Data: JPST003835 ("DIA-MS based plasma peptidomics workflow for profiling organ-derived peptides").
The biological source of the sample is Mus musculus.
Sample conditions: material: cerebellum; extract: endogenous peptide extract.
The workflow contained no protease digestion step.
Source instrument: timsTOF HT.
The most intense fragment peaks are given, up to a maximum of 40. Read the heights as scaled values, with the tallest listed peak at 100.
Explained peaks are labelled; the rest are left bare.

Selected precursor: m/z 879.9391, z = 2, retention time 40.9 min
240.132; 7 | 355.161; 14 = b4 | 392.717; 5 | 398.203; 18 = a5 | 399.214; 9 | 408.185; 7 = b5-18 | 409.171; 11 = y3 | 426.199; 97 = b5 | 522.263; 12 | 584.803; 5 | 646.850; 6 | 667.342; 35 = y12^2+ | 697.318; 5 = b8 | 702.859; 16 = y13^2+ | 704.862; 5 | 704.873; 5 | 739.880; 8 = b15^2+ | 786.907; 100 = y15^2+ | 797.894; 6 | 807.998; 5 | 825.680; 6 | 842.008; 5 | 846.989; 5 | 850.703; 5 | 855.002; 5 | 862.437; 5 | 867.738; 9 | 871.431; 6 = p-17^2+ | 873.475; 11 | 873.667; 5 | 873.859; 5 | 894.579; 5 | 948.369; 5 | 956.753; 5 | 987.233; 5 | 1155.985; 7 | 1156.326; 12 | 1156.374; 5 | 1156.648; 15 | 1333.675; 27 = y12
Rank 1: GEPAAPSSGVDRLLQDF
Certainty: 0.90
Mods: none
Formula: C76H119N21O27
Calculated mass: 1757.8584 Da
Bond coverage: 6 of 16
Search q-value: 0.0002
Protein match: Low-density lipoprotein receptor-related protein 11 (Lrp11, Q8CB67)
Species: Mus musculus
Neutral mass: 1757.864 Da
Residues whose order the peaks leave open: G1-E2, P3-A4, P6-S8, G9-L14, D16-F17